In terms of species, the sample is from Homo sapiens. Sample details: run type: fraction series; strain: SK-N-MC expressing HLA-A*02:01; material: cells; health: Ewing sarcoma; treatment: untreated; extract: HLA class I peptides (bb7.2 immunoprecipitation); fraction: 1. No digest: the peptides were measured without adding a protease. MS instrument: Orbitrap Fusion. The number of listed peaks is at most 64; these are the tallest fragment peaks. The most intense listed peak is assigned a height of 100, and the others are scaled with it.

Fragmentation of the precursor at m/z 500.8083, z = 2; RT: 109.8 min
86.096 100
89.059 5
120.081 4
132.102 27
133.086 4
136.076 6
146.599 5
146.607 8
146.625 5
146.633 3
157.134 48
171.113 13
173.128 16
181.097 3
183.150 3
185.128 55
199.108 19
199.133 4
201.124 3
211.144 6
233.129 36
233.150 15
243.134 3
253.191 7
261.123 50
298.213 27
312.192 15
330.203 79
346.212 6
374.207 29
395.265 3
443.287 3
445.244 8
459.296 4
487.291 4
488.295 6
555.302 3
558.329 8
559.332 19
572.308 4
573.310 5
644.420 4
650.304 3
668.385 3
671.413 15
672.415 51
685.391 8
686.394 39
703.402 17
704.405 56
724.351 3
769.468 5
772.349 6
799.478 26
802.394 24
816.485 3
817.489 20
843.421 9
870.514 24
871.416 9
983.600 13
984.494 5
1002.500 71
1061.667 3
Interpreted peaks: 132.10: y1, 233.15: y2, 330.20: y3, 443.29: y4, 703.40: y6, 816.49: y7, 185.13: b2, 298.21: b3, 395.27: b4, 558.33: b5, 671.41: b6, 312.19: y3-H2O, 685.39: y6-H2O, 157.13: a2, 374.21: int IPY, 487.29: int IIPY, 572.31: int PYIPT, 86.10: imm. L/I, 136.08: imm. Y
Candidate: AIIPYIPTL
How sure: almost certain
Lower-ranked matches: none in contention
Modifications: none | Formula: C50H81N9O12 | Calculated mass: 999.6005 Da | Precursor error: +1.6 ppm | Bonds covered: 7 of 8 | From protein: Exportin-2 (CSE1L, P55060) | Location: 586-594 | Species: Homo sapiens | Residues whose order the peaks leave open: A1-I2